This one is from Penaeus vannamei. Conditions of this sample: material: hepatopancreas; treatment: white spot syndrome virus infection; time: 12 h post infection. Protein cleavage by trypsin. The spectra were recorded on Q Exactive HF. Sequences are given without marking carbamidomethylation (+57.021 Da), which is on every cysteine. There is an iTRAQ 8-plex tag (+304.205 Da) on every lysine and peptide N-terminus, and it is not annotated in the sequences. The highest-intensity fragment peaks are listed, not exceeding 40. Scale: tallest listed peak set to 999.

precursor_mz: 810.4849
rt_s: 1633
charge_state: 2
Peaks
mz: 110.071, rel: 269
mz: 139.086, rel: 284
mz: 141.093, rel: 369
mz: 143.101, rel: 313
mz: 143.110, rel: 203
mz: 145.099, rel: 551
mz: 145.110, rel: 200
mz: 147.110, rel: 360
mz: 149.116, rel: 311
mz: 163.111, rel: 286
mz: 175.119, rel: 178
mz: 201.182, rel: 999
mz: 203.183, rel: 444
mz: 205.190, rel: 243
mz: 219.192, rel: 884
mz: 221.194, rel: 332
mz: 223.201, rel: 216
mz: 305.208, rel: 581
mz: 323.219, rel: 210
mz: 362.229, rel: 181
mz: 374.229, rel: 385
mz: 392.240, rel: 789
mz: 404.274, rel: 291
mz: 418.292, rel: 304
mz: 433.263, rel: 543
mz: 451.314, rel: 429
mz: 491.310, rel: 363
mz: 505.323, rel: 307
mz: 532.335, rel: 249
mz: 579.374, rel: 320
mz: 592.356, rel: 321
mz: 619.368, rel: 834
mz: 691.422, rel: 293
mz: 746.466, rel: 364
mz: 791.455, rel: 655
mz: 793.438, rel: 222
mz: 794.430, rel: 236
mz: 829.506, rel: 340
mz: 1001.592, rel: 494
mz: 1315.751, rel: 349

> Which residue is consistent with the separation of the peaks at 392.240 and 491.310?
The peaks are 99.070 apart, matching valine (V) with residue mass 99.068.

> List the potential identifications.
{"SVQPLPDQK": "99%"}

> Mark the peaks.
392.240: b1, 451.314: y1, 491.310: b2, 579.374: y2, 619.368: b3, 791.455: y4, 829.506: b5, 1001.592: y6

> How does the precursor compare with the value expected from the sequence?
The calculated m/z is 810.4825, so the error is +3.0 ppm.

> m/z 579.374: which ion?
mz=579.374; ion=y2; description=the last 2 residues (QK), charge 1+

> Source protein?
F-actin-capping protein subunit beta (C7M84_023228, A0A3R7MIL4), residues 244 to 252.

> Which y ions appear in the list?
y1, y2, y4 and y6.